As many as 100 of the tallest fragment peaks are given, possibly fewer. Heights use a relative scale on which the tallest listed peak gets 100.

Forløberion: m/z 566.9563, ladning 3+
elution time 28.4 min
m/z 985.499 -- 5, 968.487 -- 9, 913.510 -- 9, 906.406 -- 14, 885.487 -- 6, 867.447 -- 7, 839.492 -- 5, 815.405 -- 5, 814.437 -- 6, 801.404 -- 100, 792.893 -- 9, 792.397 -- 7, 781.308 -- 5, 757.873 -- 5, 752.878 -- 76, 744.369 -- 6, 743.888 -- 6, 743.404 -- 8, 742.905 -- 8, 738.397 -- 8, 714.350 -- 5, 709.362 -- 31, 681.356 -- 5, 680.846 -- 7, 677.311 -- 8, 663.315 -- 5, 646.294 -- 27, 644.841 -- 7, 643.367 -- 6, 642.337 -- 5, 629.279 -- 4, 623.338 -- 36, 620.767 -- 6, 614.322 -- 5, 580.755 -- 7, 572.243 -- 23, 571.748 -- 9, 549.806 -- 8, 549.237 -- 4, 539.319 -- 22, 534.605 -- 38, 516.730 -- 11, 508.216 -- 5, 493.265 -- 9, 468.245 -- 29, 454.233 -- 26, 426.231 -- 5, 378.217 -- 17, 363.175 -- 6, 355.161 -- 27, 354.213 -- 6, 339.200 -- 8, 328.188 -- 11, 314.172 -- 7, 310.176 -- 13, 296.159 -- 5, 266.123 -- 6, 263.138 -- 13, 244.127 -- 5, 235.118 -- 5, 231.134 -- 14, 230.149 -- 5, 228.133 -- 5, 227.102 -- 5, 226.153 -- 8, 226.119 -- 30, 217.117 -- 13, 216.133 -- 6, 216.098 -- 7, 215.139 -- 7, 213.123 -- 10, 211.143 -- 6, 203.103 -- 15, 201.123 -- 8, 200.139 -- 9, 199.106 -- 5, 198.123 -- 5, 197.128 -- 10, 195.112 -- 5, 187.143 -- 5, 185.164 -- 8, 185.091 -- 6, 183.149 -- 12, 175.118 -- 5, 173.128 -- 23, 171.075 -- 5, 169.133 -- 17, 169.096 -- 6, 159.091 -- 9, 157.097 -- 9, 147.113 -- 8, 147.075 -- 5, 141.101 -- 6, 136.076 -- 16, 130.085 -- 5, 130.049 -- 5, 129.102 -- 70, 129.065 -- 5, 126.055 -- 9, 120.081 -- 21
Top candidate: PPSGDFLTEGGGVRGPR
Confidence: high
Calculated monoisotopic mass: 1697.8485 Da | Precursor mass error: -0.9 ppm | Intensity explained: 35% | Bond coverage: 10 of 16 | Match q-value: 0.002 | Protein: Fibrinogen alpha chain (FGA, P02672) | Position in protein: 25-41 | Species: Bos taurus
Assigned peaks: 120.081 is imm(F) | 175.118 is y1 | 195.112 is b2 | 378.217 is y8++ | 493.265 is y10++ | 534.605 is y16+++ | 549.806 is y11++ | 614.322 is y12-H2O++ | 623.338 is y12++ | 680.846 is y13++ | 709.362 is y14++ | 714.350 is b7 | 738.397 is y8-NH3 | 743.888 is y15-H2O++ | 744.369 is y15-NH3++ | 752.878 is y15++ | 792.397 is y16-H2O++ | 792.893 is y16-NH3++ | 801.404 is y16++ | 815.405 is b8 | 867.447 is y9-NH3 | 968.487 is y10-NH3 | 985.499 is y10

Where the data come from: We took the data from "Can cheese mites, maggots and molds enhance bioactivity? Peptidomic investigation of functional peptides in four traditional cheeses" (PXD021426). The study covers Bos taurus and Ovis aries. The sample: material: cheese; extract: water extract, Folch upper phase, C18 SPE peptides. Proteolysis was carried out with trypsin. Tandem mass spectra were obtained on Q Exactive.